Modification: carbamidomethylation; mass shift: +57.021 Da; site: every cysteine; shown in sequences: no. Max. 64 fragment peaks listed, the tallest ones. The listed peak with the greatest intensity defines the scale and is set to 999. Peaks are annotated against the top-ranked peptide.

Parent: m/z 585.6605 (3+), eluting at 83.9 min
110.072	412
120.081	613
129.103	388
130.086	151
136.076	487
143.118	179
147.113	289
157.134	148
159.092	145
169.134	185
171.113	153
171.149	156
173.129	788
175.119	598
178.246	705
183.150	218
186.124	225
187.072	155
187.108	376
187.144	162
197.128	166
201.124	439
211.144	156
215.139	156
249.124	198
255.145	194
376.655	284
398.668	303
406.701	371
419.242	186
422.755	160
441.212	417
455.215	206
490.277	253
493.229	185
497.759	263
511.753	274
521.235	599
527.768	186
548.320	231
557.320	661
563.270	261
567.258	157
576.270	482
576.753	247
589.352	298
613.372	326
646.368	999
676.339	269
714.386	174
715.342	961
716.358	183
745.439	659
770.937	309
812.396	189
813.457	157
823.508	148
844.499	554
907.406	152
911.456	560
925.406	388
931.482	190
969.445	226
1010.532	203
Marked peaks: y1 +R (175.119), y3 +FP (419.242), y4 +A (490.277), y5 +V (589.352), y6 +G (646.368), y7 +V (745.439), y8 +V (844.499), y8^2 (422.755), b6 (715.342), b7 +P (812.396), b7^2 (406.701), b8 +V (911.456), b9 +V (1010.532), y2-NH3 (255.145), H immonium (110.072), F immonium (120.081), Y immonium (136.076)
Ranked matches:
* HVSYLDPVVVGVAFPR, near certain
Elemental formula: C83H127N21O21 | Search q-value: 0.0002

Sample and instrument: The sample was taken from Moorella thermoacetica ATCC 39073. The proteins were cleaved with trypsin. Fragmentation: HCD; instrument: Orbitrap Fusion Lumos.